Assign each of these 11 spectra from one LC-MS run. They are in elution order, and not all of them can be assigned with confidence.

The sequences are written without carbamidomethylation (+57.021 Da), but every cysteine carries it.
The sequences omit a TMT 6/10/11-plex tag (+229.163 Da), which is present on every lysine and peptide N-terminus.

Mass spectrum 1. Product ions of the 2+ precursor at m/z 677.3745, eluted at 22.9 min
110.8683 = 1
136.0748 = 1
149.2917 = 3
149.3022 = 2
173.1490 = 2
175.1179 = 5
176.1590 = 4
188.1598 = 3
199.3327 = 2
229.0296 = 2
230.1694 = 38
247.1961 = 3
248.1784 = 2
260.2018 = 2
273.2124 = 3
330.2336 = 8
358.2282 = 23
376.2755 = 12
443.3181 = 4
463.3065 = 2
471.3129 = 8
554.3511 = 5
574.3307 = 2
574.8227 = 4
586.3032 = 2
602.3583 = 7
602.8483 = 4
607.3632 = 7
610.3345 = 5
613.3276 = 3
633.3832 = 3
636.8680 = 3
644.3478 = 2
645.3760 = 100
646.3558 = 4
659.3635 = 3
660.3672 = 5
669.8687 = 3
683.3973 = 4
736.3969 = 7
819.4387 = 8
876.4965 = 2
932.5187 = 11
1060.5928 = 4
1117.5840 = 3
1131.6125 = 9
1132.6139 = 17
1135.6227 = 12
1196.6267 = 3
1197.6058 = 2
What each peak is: whole tag 230.1694, a1+ 330.2336, b1+ 358.2282, y1+ 376.2755, a2+ 443.3181, y2+ 463.3065, b2+ 471.3129, b3-CH4SO+ 554.3511, y4+ 607.3632, p-CH4SO++ 645.3760, y5+ 736.3969, y6-CH4SO+ 819.4387, y7-CH4SO+ 932.5187
Likeliest peptide: QLM(ox)EGSSK
Posterior probability: 0.85
Elemental formula: C51[13C]8H102N12[15N]2O19S

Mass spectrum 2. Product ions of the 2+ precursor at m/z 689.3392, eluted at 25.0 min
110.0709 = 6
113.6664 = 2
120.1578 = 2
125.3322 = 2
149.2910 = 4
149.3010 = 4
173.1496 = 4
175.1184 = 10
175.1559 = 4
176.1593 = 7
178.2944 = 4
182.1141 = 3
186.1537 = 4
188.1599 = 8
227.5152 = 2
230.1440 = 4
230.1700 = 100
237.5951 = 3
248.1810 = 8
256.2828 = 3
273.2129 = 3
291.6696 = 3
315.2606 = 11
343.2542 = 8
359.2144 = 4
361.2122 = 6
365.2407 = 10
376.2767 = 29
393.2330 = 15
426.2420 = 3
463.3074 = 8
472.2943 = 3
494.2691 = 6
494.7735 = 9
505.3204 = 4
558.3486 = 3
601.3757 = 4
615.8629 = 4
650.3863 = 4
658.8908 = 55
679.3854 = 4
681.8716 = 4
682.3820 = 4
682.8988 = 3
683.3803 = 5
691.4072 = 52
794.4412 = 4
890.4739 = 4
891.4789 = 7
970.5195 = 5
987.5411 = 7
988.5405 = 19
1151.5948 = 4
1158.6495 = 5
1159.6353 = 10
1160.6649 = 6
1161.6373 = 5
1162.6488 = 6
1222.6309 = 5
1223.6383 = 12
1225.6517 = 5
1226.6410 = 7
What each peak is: -
Likeliest peptide: not identified

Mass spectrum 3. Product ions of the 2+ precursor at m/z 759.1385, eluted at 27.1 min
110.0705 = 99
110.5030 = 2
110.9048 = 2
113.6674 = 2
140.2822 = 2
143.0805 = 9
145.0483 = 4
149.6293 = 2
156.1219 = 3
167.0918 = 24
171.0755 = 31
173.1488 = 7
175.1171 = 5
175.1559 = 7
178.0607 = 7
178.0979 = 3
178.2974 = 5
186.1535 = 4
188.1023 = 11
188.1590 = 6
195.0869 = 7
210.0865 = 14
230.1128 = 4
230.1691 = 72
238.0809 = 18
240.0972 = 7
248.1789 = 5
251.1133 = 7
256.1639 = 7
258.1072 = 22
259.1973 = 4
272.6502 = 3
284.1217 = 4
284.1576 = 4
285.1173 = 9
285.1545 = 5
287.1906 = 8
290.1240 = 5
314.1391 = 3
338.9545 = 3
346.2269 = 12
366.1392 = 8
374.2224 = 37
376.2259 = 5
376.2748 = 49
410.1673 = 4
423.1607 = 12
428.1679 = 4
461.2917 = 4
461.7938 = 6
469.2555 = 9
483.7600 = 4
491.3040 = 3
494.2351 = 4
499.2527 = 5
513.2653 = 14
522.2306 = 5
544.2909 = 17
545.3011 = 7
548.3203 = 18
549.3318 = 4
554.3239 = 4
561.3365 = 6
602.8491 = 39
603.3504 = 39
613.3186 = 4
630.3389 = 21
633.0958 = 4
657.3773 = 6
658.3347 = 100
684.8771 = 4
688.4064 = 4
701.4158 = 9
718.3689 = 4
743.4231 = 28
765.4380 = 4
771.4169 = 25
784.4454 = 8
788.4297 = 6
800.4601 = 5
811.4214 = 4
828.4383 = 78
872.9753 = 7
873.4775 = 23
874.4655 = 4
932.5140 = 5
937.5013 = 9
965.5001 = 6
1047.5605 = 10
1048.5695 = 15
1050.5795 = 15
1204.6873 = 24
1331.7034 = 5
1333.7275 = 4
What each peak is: -
Likeliest peptide: no reliable match

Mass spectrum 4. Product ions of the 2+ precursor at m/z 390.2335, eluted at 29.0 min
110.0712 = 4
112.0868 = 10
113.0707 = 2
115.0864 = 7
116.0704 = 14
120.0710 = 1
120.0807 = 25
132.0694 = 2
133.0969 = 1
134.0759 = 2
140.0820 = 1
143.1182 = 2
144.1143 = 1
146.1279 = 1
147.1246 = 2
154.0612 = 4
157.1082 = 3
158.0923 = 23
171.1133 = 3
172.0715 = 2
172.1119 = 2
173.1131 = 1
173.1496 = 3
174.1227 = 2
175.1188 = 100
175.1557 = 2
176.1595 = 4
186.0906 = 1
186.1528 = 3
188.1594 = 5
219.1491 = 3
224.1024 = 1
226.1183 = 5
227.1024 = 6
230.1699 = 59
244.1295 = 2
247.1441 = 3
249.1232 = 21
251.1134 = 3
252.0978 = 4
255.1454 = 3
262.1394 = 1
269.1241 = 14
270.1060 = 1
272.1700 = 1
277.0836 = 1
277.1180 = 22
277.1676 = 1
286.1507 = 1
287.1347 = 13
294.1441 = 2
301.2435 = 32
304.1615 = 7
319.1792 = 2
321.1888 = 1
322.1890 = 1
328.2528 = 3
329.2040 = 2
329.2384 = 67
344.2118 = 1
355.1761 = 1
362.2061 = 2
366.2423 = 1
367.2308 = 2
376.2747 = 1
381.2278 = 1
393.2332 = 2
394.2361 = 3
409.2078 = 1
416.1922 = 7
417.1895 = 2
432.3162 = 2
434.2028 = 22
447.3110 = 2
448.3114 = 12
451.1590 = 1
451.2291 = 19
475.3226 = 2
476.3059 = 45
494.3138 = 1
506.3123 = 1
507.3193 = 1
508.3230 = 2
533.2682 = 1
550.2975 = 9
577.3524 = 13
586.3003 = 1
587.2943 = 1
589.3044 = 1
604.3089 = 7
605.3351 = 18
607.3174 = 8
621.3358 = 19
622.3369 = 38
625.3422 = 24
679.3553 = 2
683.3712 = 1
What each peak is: -
Likeliest peptide: no peptide assigned

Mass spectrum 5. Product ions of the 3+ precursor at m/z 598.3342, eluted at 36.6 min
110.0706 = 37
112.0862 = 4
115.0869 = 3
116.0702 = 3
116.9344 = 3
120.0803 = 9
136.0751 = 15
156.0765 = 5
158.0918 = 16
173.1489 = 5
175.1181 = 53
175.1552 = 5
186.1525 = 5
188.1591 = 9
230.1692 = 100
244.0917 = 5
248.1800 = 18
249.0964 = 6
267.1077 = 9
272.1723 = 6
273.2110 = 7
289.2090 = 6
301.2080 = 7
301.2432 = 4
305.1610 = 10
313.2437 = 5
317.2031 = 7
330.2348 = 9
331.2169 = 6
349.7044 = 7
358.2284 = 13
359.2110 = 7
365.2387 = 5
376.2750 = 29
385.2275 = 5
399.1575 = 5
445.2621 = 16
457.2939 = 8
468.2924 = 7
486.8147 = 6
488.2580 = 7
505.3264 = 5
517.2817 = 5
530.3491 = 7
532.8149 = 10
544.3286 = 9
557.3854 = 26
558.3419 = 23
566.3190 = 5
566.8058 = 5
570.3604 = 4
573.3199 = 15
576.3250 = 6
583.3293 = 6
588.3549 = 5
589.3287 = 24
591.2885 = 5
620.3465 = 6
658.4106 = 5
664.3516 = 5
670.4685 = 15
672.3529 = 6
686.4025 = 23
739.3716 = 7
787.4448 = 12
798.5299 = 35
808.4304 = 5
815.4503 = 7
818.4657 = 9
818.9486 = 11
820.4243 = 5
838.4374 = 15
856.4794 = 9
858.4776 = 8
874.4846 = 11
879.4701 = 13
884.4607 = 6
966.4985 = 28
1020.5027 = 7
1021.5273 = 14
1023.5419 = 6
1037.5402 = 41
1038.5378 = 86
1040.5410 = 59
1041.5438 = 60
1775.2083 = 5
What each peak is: -
Likeliest peptide: not identified

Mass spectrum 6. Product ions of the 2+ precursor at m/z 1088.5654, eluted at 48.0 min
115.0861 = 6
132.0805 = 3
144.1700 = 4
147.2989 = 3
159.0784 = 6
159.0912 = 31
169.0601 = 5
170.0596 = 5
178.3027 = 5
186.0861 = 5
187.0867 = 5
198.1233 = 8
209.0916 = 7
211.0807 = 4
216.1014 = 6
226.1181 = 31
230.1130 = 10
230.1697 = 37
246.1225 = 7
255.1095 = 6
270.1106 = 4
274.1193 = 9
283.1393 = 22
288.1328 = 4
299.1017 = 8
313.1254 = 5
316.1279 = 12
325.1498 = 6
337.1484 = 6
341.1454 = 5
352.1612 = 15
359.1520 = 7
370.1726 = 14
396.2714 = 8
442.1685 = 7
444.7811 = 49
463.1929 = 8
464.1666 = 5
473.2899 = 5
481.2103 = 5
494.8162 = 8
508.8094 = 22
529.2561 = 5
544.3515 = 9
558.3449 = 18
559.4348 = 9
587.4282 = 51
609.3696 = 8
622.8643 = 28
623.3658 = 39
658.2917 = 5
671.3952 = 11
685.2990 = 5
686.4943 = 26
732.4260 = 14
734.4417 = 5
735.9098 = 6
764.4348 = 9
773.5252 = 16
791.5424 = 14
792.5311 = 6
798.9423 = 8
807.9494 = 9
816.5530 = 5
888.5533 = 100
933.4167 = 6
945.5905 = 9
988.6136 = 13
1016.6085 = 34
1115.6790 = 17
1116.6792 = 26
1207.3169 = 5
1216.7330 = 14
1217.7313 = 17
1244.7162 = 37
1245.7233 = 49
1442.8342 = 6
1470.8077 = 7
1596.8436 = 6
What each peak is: -
Likeliest peptide: unknown

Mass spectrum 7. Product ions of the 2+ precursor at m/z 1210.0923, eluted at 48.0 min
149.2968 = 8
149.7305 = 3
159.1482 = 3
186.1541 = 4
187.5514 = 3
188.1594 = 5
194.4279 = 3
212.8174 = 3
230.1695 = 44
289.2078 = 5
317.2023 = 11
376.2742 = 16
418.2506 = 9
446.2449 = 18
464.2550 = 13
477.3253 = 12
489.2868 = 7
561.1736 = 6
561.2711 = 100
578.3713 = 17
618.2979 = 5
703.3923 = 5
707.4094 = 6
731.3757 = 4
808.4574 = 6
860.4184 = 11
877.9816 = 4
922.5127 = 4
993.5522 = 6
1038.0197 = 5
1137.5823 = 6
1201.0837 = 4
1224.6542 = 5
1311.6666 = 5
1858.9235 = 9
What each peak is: -
Likeliest peptide: no confident match

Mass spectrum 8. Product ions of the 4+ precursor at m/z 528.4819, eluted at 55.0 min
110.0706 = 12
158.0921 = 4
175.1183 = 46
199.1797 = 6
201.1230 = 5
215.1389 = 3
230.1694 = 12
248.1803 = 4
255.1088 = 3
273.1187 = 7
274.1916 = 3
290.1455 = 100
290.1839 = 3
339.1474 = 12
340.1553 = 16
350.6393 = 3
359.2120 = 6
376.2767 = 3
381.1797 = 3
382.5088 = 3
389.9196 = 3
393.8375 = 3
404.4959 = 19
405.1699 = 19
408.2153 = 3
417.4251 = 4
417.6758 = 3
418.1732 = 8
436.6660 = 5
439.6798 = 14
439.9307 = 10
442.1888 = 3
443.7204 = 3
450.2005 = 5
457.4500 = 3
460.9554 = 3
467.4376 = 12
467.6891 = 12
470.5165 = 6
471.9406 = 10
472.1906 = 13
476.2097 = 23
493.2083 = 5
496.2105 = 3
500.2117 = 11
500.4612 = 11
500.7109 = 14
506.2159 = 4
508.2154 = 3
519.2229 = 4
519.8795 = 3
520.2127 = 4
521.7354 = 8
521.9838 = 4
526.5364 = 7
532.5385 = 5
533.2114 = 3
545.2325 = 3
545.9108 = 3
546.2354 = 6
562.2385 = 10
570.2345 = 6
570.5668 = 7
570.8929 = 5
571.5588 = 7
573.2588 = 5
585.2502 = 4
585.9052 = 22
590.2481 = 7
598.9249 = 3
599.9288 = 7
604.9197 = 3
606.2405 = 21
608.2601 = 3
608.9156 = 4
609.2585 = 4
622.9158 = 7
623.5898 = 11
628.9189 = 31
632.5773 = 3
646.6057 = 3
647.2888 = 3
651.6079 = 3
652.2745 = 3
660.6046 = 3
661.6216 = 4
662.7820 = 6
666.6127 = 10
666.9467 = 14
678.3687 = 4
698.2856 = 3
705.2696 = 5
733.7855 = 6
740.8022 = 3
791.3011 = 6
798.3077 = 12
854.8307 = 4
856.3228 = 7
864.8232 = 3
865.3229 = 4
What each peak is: -
Likeliest peptide: not identified

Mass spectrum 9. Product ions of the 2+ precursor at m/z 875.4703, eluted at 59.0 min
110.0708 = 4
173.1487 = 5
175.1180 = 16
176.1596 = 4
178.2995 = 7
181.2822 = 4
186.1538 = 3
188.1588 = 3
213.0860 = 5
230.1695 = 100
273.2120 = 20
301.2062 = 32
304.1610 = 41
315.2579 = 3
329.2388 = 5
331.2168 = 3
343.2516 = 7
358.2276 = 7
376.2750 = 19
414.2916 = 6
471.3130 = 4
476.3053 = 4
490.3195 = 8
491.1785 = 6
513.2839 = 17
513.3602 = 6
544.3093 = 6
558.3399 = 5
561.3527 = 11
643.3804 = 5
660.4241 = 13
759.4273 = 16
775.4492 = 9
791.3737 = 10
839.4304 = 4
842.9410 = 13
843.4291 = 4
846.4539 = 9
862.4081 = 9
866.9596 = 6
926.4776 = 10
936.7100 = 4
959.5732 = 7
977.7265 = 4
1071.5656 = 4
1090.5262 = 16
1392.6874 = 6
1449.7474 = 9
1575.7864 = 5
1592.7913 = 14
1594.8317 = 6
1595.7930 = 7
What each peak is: -
Likeliest peptide: no peptide assigned

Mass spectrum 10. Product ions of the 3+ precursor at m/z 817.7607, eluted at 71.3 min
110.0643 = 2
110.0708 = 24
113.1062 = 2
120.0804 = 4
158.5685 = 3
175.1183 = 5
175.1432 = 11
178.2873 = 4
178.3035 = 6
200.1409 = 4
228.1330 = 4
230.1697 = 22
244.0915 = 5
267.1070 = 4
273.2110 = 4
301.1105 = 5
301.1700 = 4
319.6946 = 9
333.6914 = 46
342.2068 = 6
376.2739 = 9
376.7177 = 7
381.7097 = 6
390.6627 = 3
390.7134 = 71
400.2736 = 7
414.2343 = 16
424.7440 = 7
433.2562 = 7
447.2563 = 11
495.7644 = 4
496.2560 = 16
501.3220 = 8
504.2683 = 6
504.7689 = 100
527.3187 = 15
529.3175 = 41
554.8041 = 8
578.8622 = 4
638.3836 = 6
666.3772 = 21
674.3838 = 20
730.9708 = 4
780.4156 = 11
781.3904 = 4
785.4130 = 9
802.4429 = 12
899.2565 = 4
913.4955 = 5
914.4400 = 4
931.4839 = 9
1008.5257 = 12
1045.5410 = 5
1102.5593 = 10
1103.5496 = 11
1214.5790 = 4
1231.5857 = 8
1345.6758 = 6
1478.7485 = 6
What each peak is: -
Likeliest peptide: no reliable match

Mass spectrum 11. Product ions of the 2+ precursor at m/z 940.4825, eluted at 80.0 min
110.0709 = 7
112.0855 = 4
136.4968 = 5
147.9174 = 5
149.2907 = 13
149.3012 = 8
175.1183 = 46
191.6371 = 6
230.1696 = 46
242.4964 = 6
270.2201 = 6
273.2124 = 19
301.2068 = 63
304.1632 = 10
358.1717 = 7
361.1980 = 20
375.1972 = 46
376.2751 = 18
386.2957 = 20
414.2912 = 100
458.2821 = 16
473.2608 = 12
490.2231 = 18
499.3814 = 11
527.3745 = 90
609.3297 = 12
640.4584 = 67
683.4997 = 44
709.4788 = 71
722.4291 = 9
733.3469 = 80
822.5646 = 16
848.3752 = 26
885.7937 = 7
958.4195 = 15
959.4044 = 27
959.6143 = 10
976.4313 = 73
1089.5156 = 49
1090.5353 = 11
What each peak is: -
Likeliest peptide: unidentified

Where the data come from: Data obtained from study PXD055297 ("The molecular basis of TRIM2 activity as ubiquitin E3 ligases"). Organisms in this study: Homo sapiens and Mus musculus. Sample conditions: method: TMT isobaric labelling, high pH reversed-phase fractionation, nanoLC-MS/MS DDA; fraction: fraction 10. Digestion protease: trypsin. Fragmentation: HCD.